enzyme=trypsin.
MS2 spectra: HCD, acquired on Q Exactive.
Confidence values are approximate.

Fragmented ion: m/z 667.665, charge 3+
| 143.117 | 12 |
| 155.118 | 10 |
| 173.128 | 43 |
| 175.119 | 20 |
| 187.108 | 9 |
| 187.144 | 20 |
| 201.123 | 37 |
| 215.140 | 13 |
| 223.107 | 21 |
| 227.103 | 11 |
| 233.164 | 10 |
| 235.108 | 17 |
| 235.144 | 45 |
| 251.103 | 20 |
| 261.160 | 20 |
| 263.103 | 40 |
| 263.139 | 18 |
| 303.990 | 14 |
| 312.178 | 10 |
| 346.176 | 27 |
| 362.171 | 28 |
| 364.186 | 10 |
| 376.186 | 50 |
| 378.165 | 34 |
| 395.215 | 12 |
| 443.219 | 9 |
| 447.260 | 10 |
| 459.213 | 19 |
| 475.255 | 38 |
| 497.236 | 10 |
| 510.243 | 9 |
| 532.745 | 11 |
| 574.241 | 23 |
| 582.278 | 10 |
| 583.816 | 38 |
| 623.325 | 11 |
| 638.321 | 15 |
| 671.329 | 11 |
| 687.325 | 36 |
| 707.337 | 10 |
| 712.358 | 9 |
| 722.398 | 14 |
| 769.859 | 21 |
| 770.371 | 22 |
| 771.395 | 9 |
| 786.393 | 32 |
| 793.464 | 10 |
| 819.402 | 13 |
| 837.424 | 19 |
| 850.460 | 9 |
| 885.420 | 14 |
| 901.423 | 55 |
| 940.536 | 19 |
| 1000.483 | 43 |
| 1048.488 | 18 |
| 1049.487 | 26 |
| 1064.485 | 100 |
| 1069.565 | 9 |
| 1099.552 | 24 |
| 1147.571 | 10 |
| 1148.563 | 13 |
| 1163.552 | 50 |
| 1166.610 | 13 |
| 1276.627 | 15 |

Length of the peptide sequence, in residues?
Number of residues: 16.

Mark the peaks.
175.119 y1 | 312.178 y2 | 459.213 y3 | 574.241 y4 | 687.325 y5 | 786.393 y6 | 901.423 y7 | 1064.485 y8 | 532.745 y8^2 | 1163.552 y9 | 582.278 y9^2 | 1276.627 y10 | 712.358 y11^2 | 819.402 y13^2 | 201.123 b2 | 364.186 b3 | 395.215 y3-CH4SO | 510.243 y4-CH4SO | 623.325 y5-CH4SO | 722.398 y6-CH4SO | 837.424 y7-CH4SO | 1000.483 y8-CH4SO | 1099.552 y9-CH4SO | 346.176 b3-H2O | 707.337 b6-H2O | 173.128 a2 | 223.107 int. SY-CO | 233.164 int. FL-CO | 235.108 int. DF-CO | 235.144 int. YV-CO | 251.103 int. SY | 261.160 int. FL | 263.103 int. DF | 263.139 int. YV | 362.171 int. VDF | 376.186 int. DFL | 378.165 int. YVD | 475.255 int. VDFL

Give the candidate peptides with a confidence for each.
- LSYVDFLVYDVLDM[Oxidation]HR | high, 99%

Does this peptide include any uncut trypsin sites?
None present.